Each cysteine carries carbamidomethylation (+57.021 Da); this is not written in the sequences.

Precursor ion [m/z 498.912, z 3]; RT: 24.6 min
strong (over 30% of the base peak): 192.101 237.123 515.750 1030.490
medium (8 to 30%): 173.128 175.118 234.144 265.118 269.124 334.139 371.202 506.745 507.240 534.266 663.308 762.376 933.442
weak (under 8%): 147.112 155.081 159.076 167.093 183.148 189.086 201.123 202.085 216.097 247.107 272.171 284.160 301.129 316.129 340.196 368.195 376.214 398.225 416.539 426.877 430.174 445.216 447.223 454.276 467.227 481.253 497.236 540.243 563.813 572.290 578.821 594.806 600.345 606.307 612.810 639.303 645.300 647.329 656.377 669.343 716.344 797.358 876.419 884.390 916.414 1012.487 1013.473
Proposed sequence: YTSIPGNVEYHSK (very strong)
Mods: none | Molecular formula: C67H99N17O22 | Calculated monoisotopic mass: 1493.7151 Da | Neutral mass: 1493.714 Da | Order not shown by the fragments: Y1-T2
Fragment matches:
515.75 → y9^2+
1030.49 → y9
237.12 → a2
173.13 → SI-CO internal
663.31 → y5
933.44 → y8
334.14 → b3-H2O
534.27 → y4
507.24 → y9-NH3^2+
265.12 → b2
234.14 → y2
269.12 → PGN internal
506.75 → y9-H2O^2+
371.20 → y3
762.38 → y6
155.08 → PG internal
247.11 → b2-H2O
147.11 → y1
876.42 → y7
447.22 → b4-H2O
1013.47 → y9-NH3
572.29 → y10^2+
645.30 → y5-H2O
201.12 → SI internal
189.09 → TS internal
497.24 → PGNVE internal
368.20 → PGNV internal
430.17 → EYH internal
301.13 → YH internal
1012.49 → y9-H2O
467.23 → y8^2+
916.41 → y8-NH3

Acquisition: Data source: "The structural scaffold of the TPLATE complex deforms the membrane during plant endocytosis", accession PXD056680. The sample analysed here came from Arabidopsis thaliana. The digestion used trypsin.